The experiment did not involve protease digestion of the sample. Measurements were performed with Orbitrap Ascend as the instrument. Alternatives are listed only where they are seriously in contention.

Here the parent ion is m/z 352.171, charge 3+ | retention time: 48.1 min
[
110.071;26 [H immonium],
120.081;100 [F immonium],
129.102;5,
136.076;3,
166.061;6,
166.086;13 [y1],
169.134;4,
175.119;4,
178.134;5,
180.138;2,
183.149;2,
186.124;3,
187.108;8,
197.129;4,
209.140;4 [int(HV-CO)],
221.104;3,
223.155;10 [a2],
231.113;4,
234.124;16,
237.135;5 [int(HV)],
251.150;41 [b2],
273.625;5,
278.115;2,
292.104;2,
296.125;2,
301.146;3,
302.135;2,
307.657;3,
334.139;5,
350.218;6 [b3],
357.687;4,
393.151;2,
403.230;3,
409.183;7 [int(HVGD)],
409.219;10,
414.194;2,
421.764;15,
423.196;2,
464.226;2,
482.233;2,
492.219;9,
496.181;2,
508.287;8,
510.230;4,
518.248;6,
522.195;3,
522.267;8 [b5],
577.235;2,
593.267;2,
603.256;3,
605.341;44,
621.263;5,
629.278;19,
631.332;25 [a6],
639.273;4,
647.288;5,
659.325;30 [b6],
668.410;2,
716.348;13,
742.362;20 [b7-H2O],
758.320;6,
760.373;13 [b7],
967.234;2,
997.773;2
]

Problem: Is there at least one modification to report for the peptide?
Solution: Nope.

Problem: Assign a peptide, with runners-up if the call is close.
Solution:
1) LHVGDHTEF, secure

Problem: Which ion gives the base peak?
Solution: m/z 120.081: F immonium, the immonium ion of phenylalanine.

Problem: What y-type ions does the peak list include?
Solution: y1.

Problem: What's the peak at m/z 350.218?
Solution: The identity of the m/z 350.218 peak is b3: the first 3 residues (LHV), charge 1+.